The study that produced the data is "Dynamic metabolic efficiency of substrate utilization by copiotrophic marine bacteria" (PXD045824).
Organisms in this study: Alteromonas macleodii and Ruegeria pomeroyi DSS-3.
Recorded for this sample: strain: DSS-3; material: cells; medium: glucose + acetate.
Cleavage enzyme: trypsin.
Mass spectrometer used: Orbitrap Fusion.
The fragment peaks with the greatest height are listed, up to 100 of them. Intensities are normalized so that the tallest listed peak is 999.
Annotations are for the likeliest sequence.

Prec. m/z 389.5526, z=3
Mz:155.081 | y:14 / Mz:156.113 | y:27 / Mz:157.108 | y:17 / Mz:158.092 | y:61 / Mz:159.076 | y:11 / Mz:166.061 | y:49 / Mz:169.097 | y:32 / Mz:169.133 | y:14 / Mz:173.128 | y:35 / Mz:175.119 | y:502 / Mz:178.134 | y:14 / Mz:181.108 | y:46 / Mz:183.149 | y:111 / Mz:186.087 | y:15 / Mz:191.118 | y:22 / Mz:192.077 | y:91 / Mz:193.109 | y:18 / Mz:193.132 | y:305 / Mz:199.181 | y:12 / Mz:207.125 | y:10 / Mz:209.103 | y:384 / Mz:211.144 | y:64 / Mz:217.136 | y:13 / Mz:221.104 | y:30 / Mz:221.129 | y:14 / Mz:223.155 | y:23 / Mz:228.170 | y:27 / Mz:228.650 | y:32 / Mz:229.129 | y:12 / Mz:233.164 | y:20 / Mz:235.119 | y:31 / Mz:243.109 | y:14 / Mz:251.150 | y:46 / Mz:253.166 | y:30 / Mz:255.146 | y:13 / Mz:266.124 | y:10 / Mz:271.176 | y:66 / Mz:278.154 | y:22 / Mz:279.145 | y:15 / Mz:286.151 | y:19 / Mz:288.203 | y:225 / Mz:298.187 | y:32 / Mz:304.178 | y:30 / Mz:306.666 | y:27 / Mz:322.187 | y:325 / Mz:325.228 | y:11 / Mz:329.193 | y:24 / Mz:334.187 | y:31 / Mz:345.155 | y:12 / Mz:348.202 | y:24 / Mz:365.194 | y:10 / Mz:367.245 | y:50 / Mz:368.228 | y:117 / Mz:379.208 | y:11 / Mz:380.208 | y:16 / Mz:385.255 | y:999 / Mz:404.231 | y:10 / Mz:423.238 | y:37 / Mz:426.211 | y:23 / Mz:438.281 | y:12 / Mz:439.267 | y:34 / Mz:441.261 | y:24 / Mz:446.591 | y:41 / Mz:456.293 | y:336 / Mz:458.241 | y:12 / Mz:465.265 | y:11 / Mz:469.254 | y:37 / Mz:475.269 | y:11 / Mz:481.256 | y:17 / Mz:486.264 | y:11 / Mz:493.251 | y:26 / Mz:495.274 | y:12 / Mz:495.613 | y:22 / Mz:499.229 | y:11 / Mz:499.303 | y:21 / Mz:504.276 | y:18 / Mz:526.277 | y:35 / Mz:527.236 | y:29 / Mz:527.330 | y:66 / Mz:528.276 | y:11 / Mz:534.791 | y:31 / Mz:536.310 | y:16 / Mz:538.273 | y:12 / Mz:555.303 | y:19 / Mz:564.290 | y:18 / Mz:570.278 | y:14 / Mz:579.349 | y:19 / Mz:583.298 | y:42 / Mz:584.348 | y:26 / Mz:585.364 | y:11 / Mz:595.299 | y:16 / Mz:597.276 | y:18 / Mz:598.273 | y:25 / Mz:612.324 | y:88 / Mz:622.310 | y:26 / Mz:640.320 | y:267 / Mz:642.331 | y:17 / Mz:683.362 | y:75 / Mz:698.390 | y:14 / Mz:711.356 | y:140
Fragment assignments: 175.119 -> y1 +R | 288.203 -> y2 +L | 385.255 -> y3 +P | 193.132 -> y3++ | 456.293 -> y4 +A | 228.650 -> y4++ | 527.330 -> y5 +A | 584.348 -> y6 +G | 698.390 -> y8 +GG | 423.238 -> y9++ +F | 209.103 -> b2 +AH | 322.187 -> b3 +L | 469.254 -> b4 +F | 526.277 -> b5 +G | 583.298 -> b6 +G | 640.320 -> b7 +G | 711.356 -> b8 +A | 157.108 -> y1-H2O | 158.092 -> y1-NH3 | 271.176 -> y2-NH3 | 367.245 -> y3-H2O | 368.228 -> y3-NH3 | 438.281 -> y4-H2O | 439.267 -> y4-NH3 | 304.178 -> b3-H2O | 622.310 -> b7-H2O | 181.108 -> a2 | 441.261 -> a4 | 555.303 -> a6 | 612.324 -> a7 | 683.362 -> a8 | 169.097 -> internal AP | 183.149 -> internal PL-CO | 186.087 -> internal GGA | 211.144 -> internal PL | 223.155 -> internal HL-CO | 243.109 -> internal GGGA | 251.150 -> internal HL
Candidates:
1. AHLFGGGAAPLR 0.99
Theoretical neutral mass: 1165.6356 Da
Precursor error: +0.3 ppm
Matched intensity: 79%
Bonds covered: 10 of 11
Species: Ruegeria pomeroyi
Neutral mass: 1165.636 Da
Order not shown by the fragments: A1-H2